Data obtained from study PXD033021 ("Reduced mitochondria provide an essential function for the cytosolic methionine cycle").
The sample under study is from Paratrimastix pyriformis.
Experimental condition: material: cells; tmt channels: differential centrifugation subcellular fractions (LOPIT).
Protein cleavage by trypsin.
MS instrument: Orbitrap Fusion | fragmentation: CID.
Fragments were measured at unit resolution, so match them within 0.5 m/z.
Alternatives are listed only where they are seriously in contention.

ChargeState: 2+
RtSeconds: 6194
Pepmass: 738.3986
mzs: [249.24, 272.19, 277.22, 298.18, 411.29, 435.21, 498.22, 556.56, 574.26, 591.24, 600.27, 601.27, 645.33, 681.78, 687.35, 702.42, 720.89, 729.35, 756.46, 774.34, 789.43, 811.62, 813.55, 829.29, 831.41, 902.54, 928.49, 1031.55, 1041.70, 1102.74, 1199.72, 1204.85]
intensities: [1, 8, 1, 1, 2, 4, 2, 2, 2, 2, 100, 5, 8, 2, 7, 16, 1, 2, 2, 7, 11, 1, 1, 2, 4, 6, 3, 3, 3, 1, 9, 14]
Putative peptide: LYPAELSGPLYPR - 0.99
Elemental formula: C70H106N16O19; Monoisotopic mass: 1474.7820 Da; Precursor error: +0.4 ppm; Intensity explained: 83%; Bonds covered: 9 of 12; Protein match: Cobalamin synthesis protein P47K (PAPYR_6463, A0ABQ8UME8); Residues: 607-619; Organism: Paratrimastix pyriformis; Precursor neutral mass: 1474.783 Da
Explained peaks: {"y11^2": 600.27, "y6": 702.42, "y7": 789.43, "y11": 1199.72, "y2": 272.19, "y5": 645.33, "b7": 774.34, "b6": 687.35, "y8": 902.54, "y3": 435.21, "b8": 831.41, "b10": 1041.70, "y9": 1031.55, "b9": 928.49, "b5": 574.26, "y11-H2O^2": 591.24}